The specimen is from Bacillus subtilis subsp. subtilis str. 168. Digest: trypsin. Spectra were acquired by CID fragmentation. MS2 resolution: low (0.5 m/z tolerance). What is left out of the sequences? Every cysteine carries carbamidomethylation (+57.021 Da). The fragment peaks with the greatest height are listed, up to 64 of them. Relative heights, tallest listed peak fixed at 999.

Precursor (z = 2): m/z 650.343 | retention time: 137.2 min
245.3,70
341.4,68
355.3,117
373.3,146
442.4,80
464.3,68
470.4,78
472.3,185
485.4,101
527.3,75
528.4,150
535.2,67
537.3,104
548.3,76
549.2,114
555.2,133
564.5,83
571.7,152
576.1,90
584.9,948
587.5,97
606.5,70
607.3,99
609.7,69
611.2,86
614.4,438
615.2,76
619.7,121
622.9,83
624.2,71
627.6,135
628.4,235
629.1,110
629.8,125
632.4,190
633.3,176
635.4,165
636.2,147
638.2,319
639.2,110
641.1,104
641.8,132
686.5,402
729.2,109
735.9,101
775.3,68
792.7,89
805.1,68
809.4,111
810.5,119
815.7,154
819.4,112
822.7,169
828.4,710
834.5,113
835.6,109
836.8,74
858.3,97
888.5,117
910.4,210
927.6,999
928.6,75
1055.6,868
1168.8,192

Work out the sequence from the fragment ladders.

The precursor ion at m/z 650.343 carries charge 2+, so its neutral mass is 1298.671 Da.

y ions in order from the C-terminus, measured from water plus a proton (19.018):
y2 245.3: +226.3 = perhaps E + P, or L/I + L/I (order unknown)
y3 373.3: +128.0 = K/Q
y4 472.3: +99.0 = V
y5 571.7: +99.4 = V
y6 686.5: +114.8 = D
y7 815.7: +129.2 = E
Last y -> MH+ (whole peptide): 484.0 = a gap (residues unknown)

b ions in order from the N-terminus, measured from a proton (1.007):
b 485.4: +484.4 = a gap (residues unknown)
b 614.4: +129.0 = E
b 729.2: +114.8 = D
b 828.4: +99.2 = V
b 927.6: +99.2 = V
b 1055.6: +128.0 = K/Q
b 1168.8: +113.2 = L/I
Mass difference, last b ion to MH+ minus H2O: 112.9 = L/I

What the steps support is {484.4}EDVV(K/Q)LL; they leave the rest open. Any L could be I.

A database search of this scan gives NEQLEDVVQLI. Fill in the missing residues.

484.4 Da is NEQL, whose residues add up to 484.228.
The peptide's calculated mass is 1298.672 Da.

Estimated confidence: 99%
Marked peaks: {"245.3": "y2", "355.3": "y3-18 or b3-17", "373.3": "y3", "472.3": "y4", "485.4": "b4", "571.7": "y5", "614.4": "b5", "615.2": "b5 iso1", "641.8": "parent-18(2+)", "686.5": "y6", "729.2": "b6", "810.5": "b7-18", "815.7": "y7", "828.4": "b7", "927.6": "b8", "1055.6": "b9", "1168.8": "b10"}